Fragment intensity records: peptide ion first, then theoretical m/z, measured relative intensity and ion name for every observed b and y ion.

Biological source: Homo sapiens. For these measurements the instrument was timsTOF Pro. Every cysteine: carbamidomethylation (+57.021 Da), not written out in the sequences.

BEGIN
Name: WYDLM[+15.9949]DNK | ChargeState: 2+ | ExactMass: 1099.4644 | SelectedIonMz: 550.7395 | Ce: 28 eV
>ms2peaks
751.329 <1000> y_6+
523.218 <652> y_4+
914.392 <541> y_7+
636.302 <511> y_5+
465.177 <415> b_3+
END

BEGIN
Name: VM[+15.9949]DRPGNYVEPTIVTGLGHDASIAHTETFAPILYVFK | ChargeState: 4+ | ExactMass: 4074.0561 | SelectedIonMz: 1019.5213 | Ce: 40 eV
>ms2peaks
589.269 <1000> b_10++
818.940 <826> y_14++
294.181 <753> y_2+
637.795 <703> b_11++
744.861 <645> b_13++
1109.071 <630> y_20++
879.534 <616> y_7+
1294.181 <616> y_24++
688.319 <507> b_12++
362.138 <449> b_3+
1375.631 <370> b_12+
1027.012 <341> b_19++
949.420 <290> b_8+
1194.123 <246> y_22++
1165.613 <232> y_21++
1048.488 <217> b_9+
950.571 <152> y_8+
524.748 <130> b_9++
END

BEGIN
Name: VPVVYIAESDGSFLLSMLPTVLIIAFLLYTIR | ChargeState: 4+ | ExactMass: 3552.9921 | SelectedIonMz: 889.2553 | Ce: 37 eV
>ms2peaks
197.128 <1000> b_2+
817.008 <916> y_14++
296.197 <713> b_3+
778.482 <650> y_6+
1109.672 <531> y_9+
742.450 <469> b_7+
665.398 <378> y_5+
END

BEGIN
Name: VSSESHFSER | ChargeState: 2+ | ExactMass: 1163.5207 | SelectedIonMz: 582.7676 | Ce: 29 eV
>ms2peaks
490.214 <1000> b_5+
1065.460 <523> y_9+
978.428 <470> y_8+
774.342 <417> b_7+
675.321 <379> y_5+
762.353 <371> y_6+
891.396 <303> y_7+
538.262 <273> y_4+
END

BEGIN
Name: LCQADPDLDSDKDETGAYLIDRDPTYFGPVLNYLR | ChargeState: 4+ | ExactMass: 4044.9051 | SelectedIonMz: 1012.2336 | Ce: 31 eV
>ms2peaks
402.181 <1000> b_3+
777.462 <875> y_6+
539.806 <694> y_9++
588.245 <653> b_5+
874.515 <556> y_7+
END

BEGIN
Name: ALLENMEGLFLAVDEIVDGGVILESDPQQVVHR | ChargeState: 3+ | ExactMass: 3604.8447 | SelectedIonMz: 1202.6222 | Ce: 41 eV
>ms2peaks
298.213 <1000> b_3+
1318.190 <535> y_24++
863.485 <527> y_7+
971.487 <426> b_9+
801.381 <403> b_7+
1467.764 <264> y_27++
432.246 <78> y_7++
END

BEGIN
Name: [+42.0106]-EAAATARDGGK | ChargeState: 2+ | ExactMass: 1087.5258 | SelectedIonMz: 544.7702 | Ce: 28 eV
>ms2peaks
704.369 <1000> y_7+
775.406 <778> y_8+
314.135 <566> b_3+
532.284 <550> y_5+
603.321 <502> y_6+
557.257 <497> b_6+
486.219 <397> b_5+
385.172 <259> b_4+
END

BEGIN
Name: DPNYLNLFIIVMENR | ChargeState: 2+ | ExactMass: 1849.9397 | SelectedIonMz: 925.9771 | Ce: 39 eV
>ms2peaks
289.162 <1000> y_2+
327.130 <971> b_3+
648.313 <833> y_5+
418.204 <794> y_3+
717.320 <774> b_6+
1134.634 <686> y_9+
830.404 <618> b_7+
549.245 <569> y_4+
1248.677 <539> y_10+
761.397 <510> y_6+
603.277 <500> b_5+
490.193 <490> b_4+
1203.641 <490> b_10+
874.482 <402> y_7+
1021.550 <88> y_8+
END